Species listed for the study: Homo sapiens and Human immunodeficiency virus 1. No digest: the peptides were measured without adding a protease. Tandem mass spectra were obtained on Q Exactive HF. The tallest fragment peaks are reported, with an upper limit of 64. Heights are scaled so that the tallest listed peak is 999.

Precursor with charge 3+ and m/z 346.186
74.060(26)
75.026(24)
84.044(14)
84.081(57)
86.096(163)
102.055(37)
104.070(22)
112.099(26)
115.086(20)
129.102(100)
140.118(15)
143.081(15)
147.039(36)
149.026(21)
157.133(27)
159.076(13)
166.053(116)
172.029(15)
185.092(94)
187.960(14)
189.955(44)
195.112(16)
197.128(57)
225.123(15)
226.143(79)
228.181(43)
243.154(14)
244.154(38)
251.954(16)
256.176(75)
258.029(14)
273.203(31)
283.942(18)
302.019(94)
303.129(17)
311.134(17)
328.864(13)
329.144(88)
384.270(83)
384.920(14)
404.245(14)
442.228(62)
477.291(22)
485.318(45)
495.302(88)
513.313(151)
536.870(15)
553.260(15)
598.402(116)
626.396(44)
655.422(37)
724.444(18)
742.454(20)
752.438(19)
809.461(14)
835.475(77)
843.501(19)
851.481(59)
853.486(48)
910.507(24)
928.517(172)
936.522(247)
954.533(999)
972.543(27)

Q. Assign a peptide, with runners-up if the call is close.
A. RVKEIGSTM(ox) [almost certain, 99%]

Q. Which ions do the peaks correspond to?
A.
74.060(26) [Imm-T]
75.026(24) [?]
84.044(14) [Imm-E-H2O]
84.081(57) [Imm-K-NH3]
86.096(163) [Imm-L/I]
102.055(37) [Imm-E]
104.070(22) [?]
112.099(26) [?]
115.086(20) [?]
129.102(100) [?]
140.118(15) [?]
143.081(15) [?]
147.039(36) [?]
149.026(21) [?]
157.133(27) [?]
159.076(13) [?]
166.053(116) [y1]
172.029(15) [?]
185.092(94) [?]
187.960(14) [?]
189.955(44) [?]
195.112(16) [?]
197.128(57) [?]
225.123(15) [?]
226.143(79) [?]
228.181(43) [a2]
243.154(14) [?]
244.154(38) [?]
251.954(16) [?]
256.176(75) [b2]
258.029(14) [?]
273.203(31) [?]
283.942(18) [?]
302.019(94) [?]
303.129(17) [?]
311.134(17) [?]
328.864(13) [?]
329.144(88) [?]
384.270(83) [b3]
384.920(14) [?]
404.245(14) [?]
442.228(62) [?]
477.291(22) [?]
485.318(45) [a4]
495.302(88) [b4-H2O]
513.313(151) [b4]
536.870(15) [?]
553.260(15) [?]
598.402(116) [a5]
626.396(44) [b5]
655.422(37) [?]
724.444(18) [?]
742.454(20) [?]
752.438(19) [b7-H2O]
809.461(14) [?]
835.475(77) [?]
843.501(19) [?]
851.481(59) [?]
853.486(48) [b8-H2O]
910.507(24) [?]
928.517(172) [?]
936.522(247) [?]
954.533(999) [?]
972.543(27) [?]

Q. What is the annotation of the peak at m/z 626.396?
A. m/z 626.396, ion b5, the first 5 residues (RVKEI), charge 1+.

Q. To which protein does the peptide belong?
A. Histone deacetylase complex subunit SAP18 (SAP18, O00422, Homo sapiens), residues 102 to 110.

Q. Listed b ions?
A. b2, b3, b4 and b5.